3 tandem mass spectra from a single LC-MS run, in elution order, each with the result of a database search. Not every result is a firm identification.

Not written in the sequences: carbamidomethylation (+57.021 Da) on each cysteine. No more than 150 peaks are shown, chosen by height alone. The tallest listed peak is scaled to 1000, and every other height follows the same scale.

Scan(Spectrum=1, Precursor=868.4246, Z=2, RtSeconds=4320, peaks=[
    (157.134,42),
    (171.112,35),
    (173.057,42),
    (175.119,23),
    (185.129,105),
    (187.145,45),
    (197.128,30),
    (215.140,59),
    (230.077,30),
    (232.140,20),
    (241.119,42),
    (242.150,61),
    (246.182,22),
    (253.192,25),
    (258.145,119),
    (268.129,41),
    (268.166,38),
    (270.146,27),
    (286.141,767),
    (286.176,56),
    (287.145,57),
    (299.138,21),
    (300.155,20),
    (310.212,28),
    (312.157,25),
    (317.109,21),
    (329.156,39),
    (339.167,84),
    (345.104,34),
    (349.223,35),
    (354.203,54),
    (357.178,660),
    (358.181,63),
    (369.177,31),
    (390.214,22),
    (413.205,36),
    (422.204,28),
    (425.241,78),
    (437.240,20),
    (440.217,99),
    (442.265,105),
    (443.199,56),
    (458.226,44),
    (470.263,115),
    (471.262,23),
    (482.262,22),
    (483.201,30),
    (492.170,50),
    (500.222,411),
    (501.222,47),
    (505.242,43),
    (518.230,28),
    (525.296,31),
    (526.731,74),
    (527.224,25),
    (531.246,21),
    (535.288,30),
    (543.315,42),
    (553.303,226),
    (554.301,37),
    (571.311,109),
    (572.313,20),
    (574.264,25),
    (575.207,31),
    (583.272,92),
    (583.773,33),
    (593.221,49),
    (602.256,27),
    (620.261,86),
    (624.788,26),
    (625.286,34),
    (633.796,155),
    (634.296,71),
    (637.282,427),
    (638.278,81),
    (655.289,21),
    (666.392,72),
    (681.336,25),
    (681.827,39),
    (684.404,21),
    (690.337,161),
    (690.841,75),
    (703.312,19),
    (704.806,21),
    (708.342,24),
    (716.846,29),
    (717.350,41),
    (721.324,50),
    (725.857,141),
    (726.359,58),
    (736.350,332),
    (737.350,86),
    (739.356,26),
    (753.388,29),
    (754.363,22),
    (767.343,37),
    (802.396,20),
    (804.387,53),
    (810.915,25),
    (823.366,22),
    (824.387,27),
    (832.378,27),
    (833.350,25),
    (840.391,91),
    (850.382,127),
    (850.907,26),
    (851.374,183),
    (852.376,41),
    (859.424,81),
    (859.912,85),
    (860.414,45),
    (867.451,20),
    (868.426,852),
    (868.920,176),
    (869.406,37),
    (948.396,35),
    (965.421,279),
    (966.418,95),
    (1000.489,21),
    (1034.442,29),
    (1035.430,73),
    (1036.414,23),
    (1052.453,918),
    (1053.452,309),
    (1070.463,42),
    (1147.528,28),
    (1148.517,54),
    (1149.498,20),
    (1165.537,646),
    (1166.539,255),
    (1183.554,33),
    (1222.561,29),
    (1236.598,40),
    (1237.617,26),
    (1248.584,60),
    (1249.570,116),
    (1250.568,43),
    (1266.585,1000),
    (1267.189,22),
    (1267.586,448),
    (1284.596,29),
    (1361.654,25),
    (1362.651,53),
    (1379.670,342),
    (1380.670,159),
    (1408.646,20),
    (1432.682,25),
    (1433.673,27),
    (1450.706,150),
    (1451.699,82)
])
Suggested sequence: unidentified

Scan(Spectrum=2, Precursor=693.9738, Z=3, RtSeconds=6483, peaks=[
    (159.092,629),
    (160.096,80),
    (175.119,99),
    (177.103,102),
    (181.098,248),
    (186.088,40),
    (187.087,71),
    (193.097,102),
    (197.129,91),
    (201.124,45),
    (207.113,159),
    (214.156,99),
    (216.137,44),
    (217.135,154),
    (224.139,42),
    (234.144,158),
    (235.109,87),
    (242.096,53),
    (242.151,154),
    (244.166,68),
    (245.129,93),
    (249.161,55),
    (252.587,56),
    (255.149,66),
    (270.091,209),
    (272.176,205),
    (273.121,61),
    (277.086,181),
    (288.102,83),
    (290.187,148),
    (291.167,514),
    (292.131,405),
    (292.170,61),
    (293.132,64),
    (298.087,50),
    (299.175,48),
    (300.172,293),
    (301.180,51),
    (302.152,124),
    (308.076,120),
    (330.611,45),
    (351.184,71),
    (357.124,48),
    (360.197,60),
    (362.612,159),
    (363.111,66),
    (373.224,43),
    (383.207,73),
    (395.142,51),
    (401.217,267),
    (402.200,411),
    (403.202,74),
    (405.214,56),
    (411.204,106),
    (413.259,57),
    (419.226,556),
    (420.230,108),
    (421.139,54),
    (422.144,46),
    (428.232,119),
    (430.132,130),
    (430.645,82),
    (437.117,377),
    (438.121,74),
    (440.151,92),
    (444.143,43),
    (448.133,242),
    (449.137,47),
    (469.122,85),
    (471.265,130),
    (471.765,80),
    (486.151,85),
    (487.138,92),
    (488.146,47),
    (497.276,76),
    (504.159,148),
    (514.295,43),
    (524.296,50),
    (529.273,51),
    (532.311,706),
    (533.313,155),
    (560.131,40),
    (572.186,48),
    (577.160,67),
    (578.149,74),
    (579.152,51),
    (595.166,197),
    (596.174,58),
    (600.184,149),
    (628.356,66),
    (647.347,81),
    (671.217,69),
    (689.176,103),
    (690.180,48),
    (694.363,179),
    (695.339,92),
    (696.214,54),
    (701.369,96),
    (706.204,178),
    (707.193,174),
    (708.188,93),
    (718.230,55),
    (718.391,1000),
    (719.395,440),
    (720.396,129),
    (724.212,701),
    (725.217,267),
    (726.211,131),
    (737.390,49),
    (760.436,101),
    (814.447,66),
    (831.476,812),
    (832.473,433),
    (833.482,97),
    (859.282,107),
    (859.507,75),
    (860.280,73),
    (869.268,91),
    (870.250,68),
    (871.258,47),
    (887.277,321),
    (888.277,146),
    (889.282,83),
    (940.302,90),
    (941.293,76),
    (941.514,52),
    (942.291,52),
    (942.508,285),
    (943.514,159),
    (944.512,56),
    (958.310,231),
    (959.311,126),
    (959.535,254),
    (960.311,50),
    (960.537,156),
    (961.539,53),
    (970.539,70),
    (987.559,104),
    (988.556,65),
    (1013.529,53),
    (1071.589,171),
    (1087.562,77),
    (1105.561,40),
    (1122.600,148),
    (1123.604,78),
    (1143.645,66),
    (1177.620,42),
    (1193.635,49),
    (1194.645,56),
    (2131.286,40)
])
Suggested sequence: [Acetyl]-MNCM[Oxidation]EYAYQLWLQGSK
Estimated confidence: 30%
Other possibilities: -
Peak annotations:
y(2): 234.14
y(3): 291.17
y(4): 419.23
y(5): 532.31
y(6): 718.39
y(7): 831.48
y(8): 959.54
y(9): 1122.60
y(10): 1193.64
b(2): 288.10
b(3): 448.13
b(4): 595.17
b(5): 724.21
b(6): 887.28
b(7): 958.31
y(2)-H2O: 216.14
y(4)-H2O: 401.22
y(4)-NH3: 402.20
y(5)-H2O: 514.30
y(6)-NH3: 701.37
y(6)-NH3(2+): 351.18
y(7)-NH3: 814.45
y(8)-H2O: 941.51
y(8)-NH3: 942.51
y(8)-H2O(2+): 471.27
y(9)-NH3: 1105.56
b(2)-H2O: 270.09
b(4)-H2O: 577.16
b(5)-H2O: 706.20
b(6)-H2O: 869.27
b(6)-NH3: 870.25
b(7)-H2O: 940.30
b(7)-NH3: 941.29
a(5): 696.21
a(6): 859.28
int QG: 186.09
int YA-CO: 207.11
int QL-CO: 214.16
int YA: 235.11
int QL: 242.15
int LW-CO: 272.18
int QGS: 273.12
int M[Oxidation]E: 277.09
int YQ: 292.13
int LW: 300.17
int CM[Oxidation]: 308.08
int YQL: 405.21
int LWL: 413.26
int QLW: 428.23
int CM[Oxidation]E: 437.12
int M[Oxidation]EY: 440.15
int CM[Oxidation]EY: 600.18
imm. W: 159.09
imm. W+i: 160.10
y(3)+i: 292.17
int YQ+i: 293.13
y(4)-NH3+i: 403.20
y(4)+i: 420.23
int CM[Oxidation]E+i: 438.12
b(3)+i: 449.14
y(8)-H2O(2+)+i: 471.77
y(5)+i: 533.31
b(4)+i: 596.17
y(6)+i: 719.40
y(6)+2i: 720.40
b(5)+i: 725.22
y(7)+i: 832.47
y(7)+2i: 833.48
a(6)+i: 860.28
b(6)-NH3+i: 871.26
b(6)+i: 888.28
b(6)+2i: 889.28
b(7)-NH3+i: 942.29
y(8)-NH3+i: 943.51
y(8)-NH3+2i: 944.51
b(7)+i: 959.31
b(7)+2i: 960.31
y(8)+i: 960.54
y(8)+2i: 961.54
y(9)+i: 1123.60
y(10)+i: 1194.65

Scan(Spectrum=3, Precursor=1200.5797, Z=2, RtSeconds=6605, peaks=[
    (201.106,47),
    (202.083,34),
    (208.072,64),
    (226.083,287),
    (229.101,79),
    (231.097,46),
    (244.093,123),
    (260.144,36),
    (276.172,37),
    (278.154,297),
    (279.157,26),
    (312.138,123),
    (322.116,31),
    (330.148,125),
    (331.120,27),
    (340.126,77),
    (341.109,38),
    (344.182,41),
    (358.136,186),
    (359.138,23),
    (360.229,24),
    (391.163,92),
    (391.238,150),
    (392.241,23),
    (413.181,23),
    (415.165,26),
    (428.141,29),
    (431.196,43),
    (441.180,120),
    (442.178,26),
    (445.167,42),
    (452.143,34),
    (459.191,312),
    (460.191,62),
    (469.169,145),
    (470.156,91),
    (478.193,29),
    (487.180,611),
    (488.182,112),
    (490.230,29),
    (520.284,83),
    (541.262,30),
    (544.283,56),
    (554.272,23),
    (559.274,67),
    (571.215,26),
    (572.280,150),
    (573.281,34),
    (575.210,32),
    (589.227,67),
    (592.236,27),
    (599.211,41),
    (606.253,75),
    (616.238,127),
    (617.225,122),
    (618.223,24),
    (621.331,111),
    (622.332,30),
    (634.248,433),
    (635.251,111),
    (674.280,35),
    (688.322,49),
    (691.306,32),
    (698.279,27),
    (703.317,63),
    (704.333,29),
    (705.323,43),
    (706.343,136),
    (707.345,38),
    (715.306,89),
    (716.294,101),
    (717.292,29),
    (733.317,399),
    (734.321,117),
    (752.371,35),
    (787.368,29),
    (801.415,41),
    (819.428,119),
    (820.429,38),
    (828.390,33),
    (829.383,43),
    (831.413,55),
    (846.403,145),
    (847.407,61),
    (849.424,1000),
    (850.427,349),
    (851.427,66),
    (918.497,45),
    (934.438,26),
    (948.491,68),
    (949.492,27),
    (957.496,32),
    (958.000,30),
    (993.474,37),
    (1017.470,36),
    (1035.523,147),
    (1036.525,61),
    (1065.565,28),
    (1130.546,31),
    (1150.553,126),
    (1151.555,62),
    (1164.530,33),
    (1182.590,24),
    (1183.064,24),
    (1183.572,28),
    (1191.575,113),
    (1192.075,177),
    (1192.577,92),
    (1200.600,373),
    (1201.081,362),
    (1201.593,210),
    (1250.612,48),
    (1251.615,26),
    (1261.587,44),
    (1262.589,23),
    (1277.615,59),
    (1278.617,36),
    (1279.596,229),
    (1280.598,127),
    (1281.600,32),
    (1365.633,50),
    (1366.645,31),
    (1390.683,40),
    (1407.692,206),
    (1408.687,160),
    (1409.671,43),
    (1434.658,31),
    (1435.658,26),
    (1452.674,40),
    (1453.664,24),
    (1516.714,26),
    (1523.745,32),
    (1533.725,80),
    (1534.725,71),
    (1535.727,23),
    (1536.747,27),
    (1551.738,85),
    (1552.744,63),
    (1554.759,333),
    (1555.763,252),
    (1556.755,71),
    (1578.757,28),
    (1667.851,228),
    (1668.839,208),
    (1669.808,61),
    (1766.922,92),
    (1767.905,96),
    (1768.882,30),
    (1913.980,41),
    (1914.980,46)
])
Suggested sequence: [Acetyl]-NSNEFVIFKEDSVPMTEIMK
Estimated confidence: 70%
Other possibilities: -
Peak annotations:
y(2): 278.15
y(3): 391.24
y(4): 520.28
y(5): 621.33
y(6): 752.37
y(7): 849.42
y(8): 948.49
y(9): 1035.52
y(10): 1150.55
y(11): 1279.60
y(12): 1407.69
y(13): 1554.76
y(14): 1667.85
y(15): 1766.92
y(16): 1913.98
y(16)(2+): 957.50
b(2): 244.09
b(3): 358.14
b(4): 487.18
b(5): 634.25
b(6): 733.32
b(7): 846.40
b(8): 993.47
b(10): 1250.61
b(11): 1365.63
b(12): 1452.67
b(13): 1551.74
y(2)-H2O: 260.14
y(7)-H2O: 831.41
y(11)-H2O: 1261.59
y(13)-H2O: 1536.75
b(2)-H2O: 226.08
b(3)-H2O: 340.13
b(3)-NH3: 341.11
b(4)-H2O: 469.17
b(4)-NH3: 470.16
b(5)-H2O: 616.24
b(5)-NH3: 617.23
b(6)-H2O: 715.31
b(6)-NH3: 716.29
b(7)-H2O: 828.39
b(7)-NH3: 829.38
b(12)-H2O: 1434.66
b(13)-H2O: 1533.73
a(5): 606.25
a(6): 705.32
a(13): 1523.75
p-H2O(2+): 1191.58
int PM-CO: 201.11
int SN: 202.08
int PM: 229.10
int TE: 231.10
int FK: 276.17
int PMT-H2O: 312.14
int PMT: 330.15
int TEI: 344.18
int FVI: 360.23
int NEF: 391.16
int PMTE: 459.19
int SNEF: 478.19
int NEFV: 490.23
int PMTEI: 572.28
int PMTEIM: 703.32
y(2)+i: 279.16
b(3)+i: 359.14
y(3)+i: 392.24
int PMTE+i: 460.19
b(4)+i: 488.18
int PMTEI+i: 573.28
b(5)-NH3+i: 618.22
y(5)+i: 622.33
b(5)+i: 635.25
b(6)-NH3+i: 717.29
b(6)+i: 734.32
b(7)+i: 847.41
y(7)+i: 850.43
y(7)+2i: 851.43
y(8)+i: 949.49
y(16)(2+)+i: 958.00
y(9)+i: 1036.53
y(10)+i: 1151.56
p-H2O(2+)+i: 1192.08
p-H2O(2+)+2i: 1192.58
b(10)+i: 1251.62
y(11)-H2O+i: 1262.59
y(11)+i: 1280.60
y(11)+2i: 1281.60
b(11)+i: 1366.65
y(12)+i: 1408.69
b(12)-H2O+i: 1435.66
b(13)-H2O+i: 1534.73
b(13)-H2O+2i: 1535.73
b(13)+i: 1552.74
y(13)+i: 1555.76
y(13)+2i: 1556.76
y(16)+i: 1914.98

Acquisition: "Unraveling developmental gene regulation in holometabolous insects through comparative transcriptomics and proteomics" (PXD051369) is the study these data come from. The analysed material came from Bombyx mori. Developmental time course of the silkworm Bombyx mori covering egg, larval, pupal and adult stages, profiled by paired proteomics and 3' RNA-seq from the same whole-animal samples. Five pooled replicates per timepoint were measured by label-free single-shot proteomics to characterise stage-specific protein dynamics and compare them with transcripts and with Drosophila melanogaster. The sample: material: whole animal; time: pupa, day 3 post-pupation; stage: pupa. Digestion: trypsin. MS instrument: Orbitrap Exploris 480 | fragmentation: HCD.